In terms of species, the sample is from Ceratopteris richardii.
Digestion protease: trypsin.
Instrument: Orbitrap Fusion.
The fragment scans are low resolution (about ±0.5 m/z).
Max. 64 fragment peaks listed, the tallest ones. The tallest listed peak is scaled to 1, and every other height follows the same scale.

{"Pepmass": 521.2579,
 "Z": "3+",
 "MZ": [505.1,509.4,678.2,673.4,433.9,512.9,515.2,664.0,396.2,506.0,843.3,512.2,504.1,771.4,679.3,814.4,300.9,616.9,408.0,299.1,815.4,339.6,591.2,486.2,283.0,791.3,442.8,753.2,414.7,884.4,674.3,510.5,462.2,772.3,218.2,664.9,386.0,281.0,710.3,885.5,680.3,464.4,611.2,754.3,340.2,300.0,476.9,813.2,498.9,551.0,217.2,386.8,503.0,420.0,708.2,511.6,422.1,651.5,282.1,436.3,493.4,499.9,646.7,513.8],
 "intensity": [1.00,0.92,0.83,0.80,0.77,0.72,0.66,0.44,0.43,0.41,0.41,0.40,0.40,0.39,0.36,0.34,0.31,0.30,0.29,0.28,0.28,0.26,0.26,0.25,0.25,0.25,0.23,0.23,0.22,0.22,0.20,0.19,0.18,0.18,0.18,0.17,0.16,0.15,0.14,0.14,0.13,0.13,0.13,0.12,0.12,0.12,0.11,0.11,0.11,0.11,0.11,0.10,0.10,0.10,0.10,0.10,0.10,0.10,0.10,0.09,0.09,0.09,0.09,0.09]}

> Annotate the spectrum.
y_2 +AK = 218.2, y_4 +ED = 462.2, y_5 +E = 591.2, y_6 +S = 678.2, y_7 +L = 791.3, y_7^2+ = 396.2, y_11^2+ = 616.9, b_2 +DT = 217.2, b_7 = 771.4, b_8 +L = 884.4, b_8^2+ = 442.8, b_10^2+ +SE = 551.0, b_8-H2O^2+ = 433.9, b_9^2+ or y_9-H2O^2+ = 486.2, prec-H2O^3+ = 515.2, y_6 M+1 = 679.3, b_7 M+1 = 772.3, b_8 M+1 = 885.5

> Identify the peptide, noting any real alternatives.
DTIKDPTLSEEDAK
ID confidence: almost certain, 99%

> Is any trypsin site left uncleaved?
Cleavage did not occur after K4; the total is 1.